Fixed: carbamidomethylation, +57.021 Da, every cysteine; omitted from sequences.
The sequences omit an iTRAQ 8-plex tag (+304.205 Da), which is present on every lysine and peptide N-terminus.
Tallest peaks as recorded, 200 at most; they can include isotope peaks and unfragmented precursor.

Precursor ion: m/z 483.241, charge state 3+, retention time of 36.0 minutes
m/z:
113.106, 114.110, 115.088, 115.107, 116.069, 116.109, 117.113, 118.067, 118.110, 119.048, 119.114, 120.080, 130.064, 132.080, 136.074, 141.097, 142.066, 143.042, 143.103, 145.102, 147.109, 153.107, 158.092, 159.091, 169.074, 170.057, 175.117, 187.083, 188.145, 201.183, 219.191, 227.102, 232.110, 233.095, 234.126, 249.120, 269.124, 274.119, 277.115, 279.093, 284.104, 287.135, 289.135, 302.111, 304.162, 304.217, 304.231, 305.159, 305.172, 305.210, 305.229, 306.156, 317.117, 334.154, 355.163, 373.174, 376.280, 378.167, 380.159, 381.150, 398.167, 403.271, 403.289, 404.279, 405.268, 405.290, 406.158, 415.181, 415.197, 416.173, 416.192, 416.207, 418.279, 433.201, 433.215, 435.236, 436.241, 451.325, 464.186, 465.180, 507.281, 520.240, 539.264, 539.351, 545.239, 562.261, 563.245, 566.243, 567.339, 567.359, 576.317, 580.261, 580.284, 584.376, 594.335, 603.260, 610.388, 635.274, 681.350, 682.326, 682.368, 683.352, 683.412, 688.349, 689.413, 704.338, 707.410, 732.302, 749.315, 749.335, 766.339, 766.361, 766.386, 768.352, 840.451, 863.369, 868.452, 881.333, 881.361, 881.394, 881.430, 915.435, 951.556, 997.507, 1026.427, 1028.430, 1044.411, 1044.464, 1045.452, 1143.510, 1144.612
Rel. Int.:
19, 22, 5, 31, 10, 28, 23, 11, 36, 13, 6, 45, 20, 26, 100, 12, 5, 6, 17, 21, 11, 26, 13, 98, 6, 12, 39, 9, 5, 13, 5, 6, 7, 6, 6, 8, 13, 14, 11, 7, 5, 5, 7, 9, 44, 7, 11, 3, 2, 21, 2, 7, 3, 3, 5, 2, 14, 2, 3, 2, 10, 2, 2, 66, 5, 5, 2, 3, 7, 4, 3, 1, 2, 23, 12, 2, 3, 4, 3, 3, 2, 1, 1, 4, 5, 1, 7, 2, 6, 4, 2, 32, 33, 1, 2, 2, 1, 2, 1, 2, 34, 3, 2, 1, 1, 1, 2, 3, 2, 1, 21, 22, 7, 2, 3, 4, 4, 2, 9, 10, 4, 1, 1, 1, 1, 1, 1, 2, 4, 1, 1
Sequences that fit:
1) VYDWFEER	confident, 99%
PTMs: only the fixed ones; Explained intensity: 56%; Bonds covered: 7 of 7; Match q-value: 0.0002; Neutral mass: 1446.701 Da; Residues whose order the peaks leave open: none
Peak assignments: y1 at 175.117; y2 at 304.162; y3 at 433.201; y4 at 580.284; y5 at 766.361; y6 at 881.394; b1 at 404.279; b2 at 567.339; b3 at 682.368; b4 at 868.452; y1-NH3 at 158.092; y2-NH3 at 287.135; y3-H2O at 415.197; y3-NH3 at 416.173; y4-H2O at 562.261; y4-NH3 at 563.245; y5-NH3 at 749.315; y6-H2O at 863.369; y7-H2O at 1026.427; b5-H2O at 997.507; a1 at 376.280; a2 at 539.351; a4 at 840.451; int DW-CO at 274.119; int DW at 302.111; int WF at 334.154; int FEE at 406.158; int YDW at 465.180; immonium Y at 136.074; immonium W at 159.091; whole tag at 305.210; reporter at 113.106; reporter at 114.110; reporter at 115.107; reporter at 116.109; reporter at 117.113; reporter at 118.110; reporter at 119.114

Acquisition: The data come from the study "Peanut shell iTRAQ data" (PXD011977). Sample organism: Arachis hypogaea. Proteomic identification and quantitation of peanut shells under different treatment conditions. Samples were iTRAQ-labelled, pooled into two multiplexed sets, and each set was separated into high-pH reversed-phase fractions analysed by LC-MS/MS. Recorded for this sample: run type: fraction series; material: shell; extract: high-pH reversed-phase peptide fraction; itraq channels: mixed treatment conditions. Cleavage enzyme: trypsin. Instrument of acquisition: TripleTOF 5600.